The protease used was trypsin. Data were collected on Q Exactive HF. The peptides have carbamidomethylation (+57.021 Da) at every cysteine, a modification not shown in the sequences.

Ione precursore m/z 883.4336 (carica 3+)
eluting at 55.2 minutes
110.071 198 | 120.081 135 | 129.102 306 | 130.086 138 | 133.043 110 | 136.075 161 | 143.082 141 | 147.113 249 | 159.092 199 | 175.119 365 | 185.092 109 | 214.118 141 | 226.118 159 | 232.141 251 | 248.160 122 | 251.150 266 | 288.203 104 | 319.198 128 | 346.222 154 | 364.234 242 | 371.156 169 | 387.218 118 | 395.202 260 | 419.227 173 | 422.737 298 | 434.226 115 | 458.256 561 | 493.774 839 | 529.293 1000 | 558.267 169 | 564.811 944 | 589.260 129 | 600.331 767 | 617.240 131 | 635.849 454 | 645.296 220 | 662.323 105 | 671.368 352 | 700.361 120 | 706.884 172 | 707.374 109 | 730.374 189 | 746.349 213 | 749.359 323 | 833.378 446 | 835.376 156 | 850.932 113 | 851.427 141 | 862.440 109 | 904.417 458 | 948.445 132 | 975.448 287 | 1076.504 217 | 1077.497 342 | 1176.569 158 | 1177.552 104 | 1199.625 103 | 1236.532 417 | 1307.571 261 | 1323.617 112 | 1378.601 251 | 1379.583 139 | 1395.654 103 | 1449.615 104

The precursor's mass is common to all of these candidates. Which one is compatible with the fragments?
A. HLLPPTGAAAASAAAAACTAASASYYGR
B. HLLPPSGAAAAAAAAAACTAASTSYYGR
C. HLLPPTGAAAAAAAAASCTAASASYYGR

B, that is, HLLPPSGAAAAAAAAAACTAASTSYYGR. Totals of matched b and y ions: 7 for A, 25 for B and 7 for C.

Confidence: very high, 99%
Peak annotations:
* 110.071 = imm H
* 133.043 = imm C(cam)
* 136.075 = imm Y
* 143.082 = internal AA
* 175.119 = y1
* 185.092 = internal PS
* 214.118 = internal AAA
* 232.141 = y2
* 251.150 = b2
* 346.222 = b3-18
* 364.234 = b3
* 387.218 = b8^2
* 395.202 = y3
* 422.737 = b9^2
* 458.256 = b10^2
* 493.774 = b11^2
* 529.293 = b12^2
* 558.267 = y4
* 564.811 = b13^2
* 600.331 = b14^2
* 635.849 = b15^2
* 645.296 = y5
* 671.368 = b16^2
* 706.884 = b17^2
* 746.349 = y6
* 833.378 = y7
* 904.417 = y8
* 975.448 = y9
* 1076.504 = y10
* 1236.532 = y11
* 1307.571 = y12
* 1378.601 = y13